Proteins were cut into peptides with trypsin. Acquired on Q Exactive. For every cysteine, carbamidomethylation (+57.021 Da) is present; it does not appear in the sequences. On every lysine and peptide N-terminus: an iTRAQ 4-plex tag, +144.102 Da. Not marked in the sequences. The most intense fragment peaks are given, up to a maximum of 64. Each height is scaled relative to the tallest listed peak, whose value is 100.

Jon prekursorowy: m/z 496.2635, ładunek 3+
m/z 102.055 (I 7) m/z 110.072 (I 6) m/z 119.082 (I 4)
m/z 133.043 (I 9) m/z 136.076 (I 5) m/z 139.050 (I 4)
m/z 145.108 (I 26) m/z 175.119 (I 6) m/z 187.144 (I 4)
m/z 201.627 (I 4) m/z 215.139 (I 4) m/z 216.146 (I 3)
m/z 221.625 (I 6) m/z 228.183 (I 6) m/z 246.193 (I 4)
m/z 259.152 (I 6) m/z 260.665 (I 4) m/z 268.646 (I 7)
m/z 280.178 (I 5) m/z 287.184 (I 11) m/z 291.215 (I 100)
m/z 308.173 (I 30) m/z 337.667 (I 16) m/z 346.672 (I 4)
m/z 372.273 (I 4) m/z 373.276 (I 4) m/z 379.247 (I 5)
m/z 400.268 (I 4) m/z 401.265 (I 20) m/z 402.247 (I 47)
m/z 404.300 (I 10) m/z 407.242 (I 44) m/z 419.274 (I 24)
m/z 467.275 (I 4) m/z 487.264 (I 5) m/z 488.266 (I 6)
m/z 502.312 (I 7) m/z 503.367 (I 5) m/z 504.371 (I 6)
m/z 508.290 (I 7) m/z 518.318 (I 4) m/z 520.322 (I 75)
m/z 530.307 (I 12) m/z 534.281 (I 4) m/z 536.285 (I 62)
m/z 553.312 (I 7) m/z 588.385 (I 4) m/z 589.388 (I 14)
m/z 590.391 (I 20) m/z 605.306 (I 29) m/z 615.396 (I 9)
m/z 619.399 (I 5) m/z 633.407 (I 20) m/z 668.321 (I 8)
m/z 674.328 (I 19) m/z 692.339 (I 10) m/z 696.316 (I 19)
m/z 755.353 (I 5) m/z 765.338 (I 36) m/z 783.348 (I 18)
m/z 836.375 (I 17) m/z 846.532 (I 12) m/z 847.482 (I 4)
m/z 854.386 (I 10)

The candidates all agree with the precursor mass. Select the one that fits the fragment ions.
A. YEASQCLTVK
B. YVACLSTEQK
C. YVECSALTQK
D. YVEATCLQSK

C, that is, YVECSALTQK. Matched b and y ions: 2 for A, 4 for B, 11 for C and 5 for D.

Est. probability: 99%
Peak labels: 291.215 [y1]; 419.274 [y2]; 520.322 [y3]; 260.665 [y3^2]; 633.407 [y4]; 308.173 [b1]; 407.242 [b2]; 536.285 [b3]; 696.316 [b4]; 783.348 [b5]; 854.386 [b6]; 401.265 [y2-18]; 402.247 [y2-17]; 201.627 [y2-17^2]; 502.312 [y3-18]; 615.396 [y4-18]; 765.338 [b5-18]; 836.375 [b6-18]; 280.178 [a1]; 379.247 [a2]; 508.290 [a3]; 668.321 [a4]; 755.353 [a5]; 187.144 [internal LT-28]; 215.139 [internal LT]; 102.055 [Imm-E]; 133.043 [Imm-C(cam)]; 136.076 [Imm-Y]; 145.108 [tag ion]